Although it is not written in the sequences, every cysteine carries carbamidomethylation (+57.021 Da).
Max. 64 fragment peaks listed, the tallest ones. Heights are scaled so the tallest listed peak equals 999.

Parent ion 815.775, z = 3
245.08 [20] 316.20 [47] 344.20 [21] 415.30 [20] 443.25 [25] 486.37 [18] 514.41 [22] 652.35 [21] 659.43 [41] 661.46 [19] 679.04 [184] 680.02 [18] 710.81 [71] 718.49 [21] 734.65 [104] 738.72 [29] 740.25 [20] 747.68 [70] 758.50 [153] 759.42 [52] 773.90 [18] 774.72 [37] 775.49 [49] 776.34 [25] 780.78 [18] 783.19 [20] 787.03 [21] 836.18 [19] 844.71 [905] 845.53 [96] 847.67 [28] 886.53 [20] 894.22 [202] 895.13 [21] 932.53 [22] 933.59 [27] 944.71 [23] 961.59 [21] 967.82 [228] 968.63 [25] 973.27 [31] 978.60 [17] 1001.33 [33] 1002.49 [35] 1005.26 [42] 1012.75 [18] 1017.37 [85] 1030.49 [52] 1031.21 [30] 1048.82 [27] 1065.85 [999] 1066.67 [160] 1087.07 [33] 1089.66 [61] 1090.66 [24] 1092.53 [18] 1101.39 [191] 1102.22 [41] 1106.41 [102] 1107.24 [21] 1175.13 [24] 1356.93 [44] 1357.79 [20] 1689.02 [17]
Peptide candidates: {"PFAPVFVPPHPGISGGLGGALSGASR": 0.99}
Formula: C113H173N31O30
Calculated mass: 2444.2965 Da
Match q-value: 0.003
Peptide ends: one end was not made by the enzyme
Stretches of unproven order: P1-F2, H10-S14, G15-L17, A20-R26
Marked peaks: 659.43 (b6); 661.46 (y7); 679.04 (y16^2 or b13^2); 718.49 (y8); 734.65 (y24^3); 747.68 (y17^2); 758.50 (b7); 759.42 (b7 iso1); 775.49 (y9); 776.34 (y9 iso1); 787.03 (y18-H2O^2); 844.71 (y19^2); 894.22 (y20^2); 967.82 (y21^2); 1002.49 (y12); 1017.37 (y22^2); 1065.85 (y23^2); 1101.39 (y24^2)

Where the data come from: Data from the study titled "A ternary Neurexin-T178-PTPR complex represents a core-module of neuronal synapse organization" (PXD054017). Species in the dataset: Mus musculus and Rattus norvegicus. Conditions of this sample: material: brain membrane fraction; treatment: affinity purification with anti-CAC1E; method: Orbitrap Elite, CID top10. Proteins were proteolysed with trypsin. Fragmentation used: CID. The fragment scans are low resolution (about ±0.5 m/z).